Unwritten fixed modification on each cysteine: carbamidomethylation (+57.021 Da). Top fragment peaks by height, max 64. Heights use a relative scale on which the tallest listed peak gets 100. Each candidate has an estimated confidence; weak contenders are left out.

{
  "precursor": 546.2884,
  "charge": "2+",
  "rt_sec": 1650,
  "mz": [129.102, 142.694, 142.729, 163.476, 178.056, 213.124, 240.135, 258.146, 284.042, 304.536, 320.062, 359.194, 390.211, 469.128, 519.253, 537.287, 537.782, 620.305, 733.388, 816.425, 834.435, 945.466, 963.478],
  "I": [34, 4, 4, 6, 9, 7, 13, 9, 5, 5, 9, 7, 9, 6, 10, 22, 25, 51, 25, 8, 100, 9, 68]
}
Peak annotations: [(390.211, "y4+"), (519.253, "y5+"), (620.305, "y6+"), (733.388, "y7+"), (834.435, "y8+"), (963.478, "y9+"), (258.146, "b2+"), (359.194, "b3+"), (816.425, "y8-H2O+"), (945.466, "y9-H2O+"), (240.135, "b2-H2O+"), (537.287, "parent-H2O++"), (537.782, "parent-NH3++")]
Candidate sequences:
- KETITESAGR, secure, 99%
Modified residues: none; Chemical formula: C44H78N14O18; Monoisotopic mass: 1090.5619 Da; Error: +0.4 ppm; Bonds covered: 6 of 9; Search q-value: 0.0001; Source protein: Calcium load-activated calcium channel (TMCO1, Q9UM00); Species: Homo sapiens; Measured neutral mass: 1090.562 Da

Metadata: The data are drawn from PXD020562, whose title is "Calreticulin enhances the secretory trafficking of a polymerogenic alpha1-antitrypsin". The sample under study is from Homo sapiens. The sample: strain: Huh7.5; material: hepatoma cells; treatment: transfected with eYFP-ATZ; extract: GFP-Trap pull-down of eYFP-ATZ. Cleavage enzyme: trypsin. Dissociation method: HCD.